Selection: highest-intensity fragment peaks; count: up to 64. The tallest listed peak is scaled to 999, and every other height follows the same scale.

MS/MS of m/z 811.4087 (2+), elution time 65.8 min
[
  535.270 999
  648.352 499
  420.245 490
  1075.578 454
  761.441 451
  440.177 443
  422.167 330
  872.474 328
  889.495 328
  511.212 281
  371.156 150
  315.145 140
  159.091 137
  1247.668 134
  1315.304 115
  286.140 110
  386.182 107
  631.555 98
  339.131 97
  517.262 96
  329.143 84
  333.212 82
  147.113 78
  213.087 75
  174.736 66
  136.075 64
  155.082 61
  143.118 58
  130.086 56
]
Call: ESGTTAWQLIN(+0.98)SSVK
Match confidence: high, 99%
Chemical formula: C70H112N18O26
Theoretical neutral mass: 1620.7995 Da
Error: +2.1 ppm
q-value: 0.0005
From protein: Titin (Ttn, A2ASS6)
Species: Mus musculus
Measured neutral mass: 1620.803 Da
Marked peaks: [(130.086, "y1-NH3"), (147.113, "y1"), (159.091, "immonium W"), (315.145, "internal WQ"), (333.212, "y3"), (386.182, "internal AWQ"), (420.245, "y4"), (517.262, "y5-H2O"), (535.270, "y5"), (648.352, "y6"), (761.441, "y7"), (872.474, "y8-NH3"), (889.495, "y8"), (1075.578, "y9"), (1247.668, "y11")]

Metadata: Biological source: Mus musculus. Conditions of this sample: material: soleus muscle fiber sarcoplasm, laser-microdissected; extract: tryptic digest. The digesting enzyme was trypsin. The instrument used was Q Exactive.